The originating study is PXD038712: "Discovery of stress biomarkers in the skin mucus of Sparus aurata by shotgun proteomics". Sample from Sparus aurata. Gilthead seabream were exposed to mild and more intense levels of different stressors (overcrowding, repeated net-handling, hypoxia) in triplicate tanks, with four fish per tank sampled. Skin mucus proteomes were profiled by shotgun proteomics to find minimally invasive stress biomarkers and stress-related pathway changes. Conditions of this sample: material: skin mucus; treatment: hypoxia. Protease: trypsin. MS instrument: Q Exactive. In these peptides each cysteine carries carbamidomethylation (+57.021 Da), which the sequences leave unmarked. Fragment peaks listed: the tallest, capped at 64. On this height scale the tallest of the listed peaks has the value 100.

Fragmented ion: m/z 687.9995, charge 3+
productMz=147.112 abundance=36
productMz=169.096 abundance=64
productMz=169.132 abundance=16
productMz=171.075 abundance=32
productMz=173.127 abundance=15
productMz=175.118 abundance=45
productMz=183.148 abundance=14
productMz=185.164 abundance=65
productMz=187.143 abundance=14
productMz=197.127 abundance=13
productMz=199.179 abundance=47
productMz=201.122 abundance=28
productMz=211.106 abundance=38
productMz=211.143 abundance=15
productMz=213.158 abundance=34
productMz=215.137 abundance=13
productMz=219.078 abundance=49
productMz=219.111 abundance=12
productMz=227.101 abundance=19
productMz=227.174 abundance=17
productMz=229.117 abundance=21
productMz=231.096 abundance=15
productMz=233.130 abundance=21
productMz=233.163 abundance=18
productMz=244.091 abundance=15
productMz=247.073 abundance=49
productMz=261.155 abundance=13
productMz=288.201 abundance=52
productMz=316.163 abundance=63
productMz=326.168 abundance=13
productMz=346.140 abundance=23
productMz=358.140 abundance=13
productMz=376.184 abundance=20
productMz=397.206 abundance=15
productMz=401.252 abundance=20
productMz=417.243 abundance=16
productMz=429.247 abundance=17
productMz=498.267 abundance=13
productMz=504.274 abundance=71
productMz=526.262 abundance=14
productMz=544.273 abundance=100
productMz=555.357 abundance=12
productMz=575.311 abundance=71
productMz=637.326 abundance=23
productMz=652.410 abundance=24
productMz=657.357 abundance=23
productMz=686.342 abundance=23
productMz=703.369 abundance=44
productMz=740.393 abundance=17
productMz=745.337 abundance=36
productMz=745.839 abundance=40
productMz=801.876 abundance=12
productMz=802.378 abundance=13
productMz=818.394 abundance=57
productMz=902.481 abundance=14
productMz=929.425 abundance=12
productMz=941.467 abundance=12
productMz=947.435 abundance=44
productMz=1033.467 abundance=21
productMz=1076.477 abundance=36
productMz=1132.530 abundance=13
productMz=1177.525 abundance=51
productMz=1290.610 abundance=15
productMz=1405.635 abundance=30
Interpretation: [+42.0106]-SVPAFIDITEEDQASELR [fairly high, 90%]
Calculated monoisotopic mass: 2060.9902 Da
Precursor mass error: -6.6 ppm
Source protein: Eukaryotic translation initiation factor 3 subunit M (EIF3M, A0A671VKU3)
Position in protein: 2-19
Precursor neutral mass: 2060.977 Da
Order not fixed by the main ion series: S1-V2
Identified fragments: 169.096 (int. PA), 169.132 (int. VP-CO), 175.118 (y1), 187.143 (int. IT-CO), 197.127 (int. VP), 201.122 (a2), 211.106 (b2-H2O), 215.137 (int. IT), 219.111 (int. AF), 229.117 (b2), 231.096 (int. TE), 244.091 (int. DQ), 288.201 (y2), 316.163 (int. PAF), 326.168 (b3), 376.184 (int. FID), 397.206 (b4), 417.243 (y3), 429.247 (int. PAFI), 504.274 (y4), 526.262 (b5-H2O), 544.273 (b5), 575.311 (y5), 657.357 (b6), 686.342 (y6-NH3), 703.369 (y6), 818.394 (y7), 929.425 (y8-H2O), 947.435 (y8), 1076.477 (y9), 1177.525 (y10), 1290.610 (y11), 1405.635 (y12)